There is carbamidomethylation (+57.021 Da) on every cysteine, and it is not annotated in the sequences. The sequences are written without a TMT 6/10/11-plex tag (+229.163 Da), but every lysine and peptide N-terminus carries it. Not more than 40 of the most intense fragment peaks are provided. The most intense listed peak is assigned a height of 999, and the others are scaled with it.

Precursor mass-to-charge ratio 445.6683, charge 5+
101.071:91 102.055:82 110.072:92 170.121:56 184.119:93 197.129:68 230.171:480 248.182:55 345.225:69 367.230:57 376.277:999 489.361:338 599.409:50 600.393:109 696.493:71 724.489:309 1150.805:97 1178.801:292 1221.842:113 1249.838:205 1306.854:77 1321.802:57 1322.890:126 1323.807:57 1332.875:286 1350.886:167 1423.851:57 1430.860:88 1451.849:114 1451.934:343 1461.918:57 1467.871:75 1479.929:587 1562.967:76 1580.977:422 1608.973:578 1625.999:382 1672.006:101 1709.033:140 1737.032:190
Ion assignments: 345.225 y3 +GIR; 1430.860 b7; 1672.006 b9 +LQ; 101.071 imm Q; 102.055 imm E; 110.072 imm H; 230.171 intact tag
Top hit: EQGGKDKLQAHGIR
Estimated confidence: 60%
Lower-ranked matches: none close

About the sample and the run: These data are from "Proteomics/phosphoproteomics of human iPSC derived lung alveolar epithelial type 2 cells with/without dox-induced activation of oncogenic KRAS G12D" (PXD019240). Sample from Homo sapiens. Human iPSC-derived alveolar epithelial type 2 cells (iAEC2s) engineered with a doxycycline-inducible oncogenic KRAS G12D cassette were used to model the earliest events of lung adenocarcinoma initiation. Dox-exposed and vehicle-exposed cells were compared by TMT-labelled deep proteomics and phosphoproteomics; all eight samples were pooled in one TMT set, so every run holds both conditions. Sample details: strain: iPSC line with NKX2-1 GFP and SFTPC tdTomato reporters; material: iPSC-derived alveolar epithelial type 2 cells; genotype: doxycycline-inducible KRAS G12D in AAVS1; extract: whole proteome; tmt mix: doxycycline vs vehicle. Proteolysis: trypsin. Tandem mass spectra were obtained on Q Exactive HF-X. Fragment peaks have been charge-reduced to 1+ wherever their charge could be determined.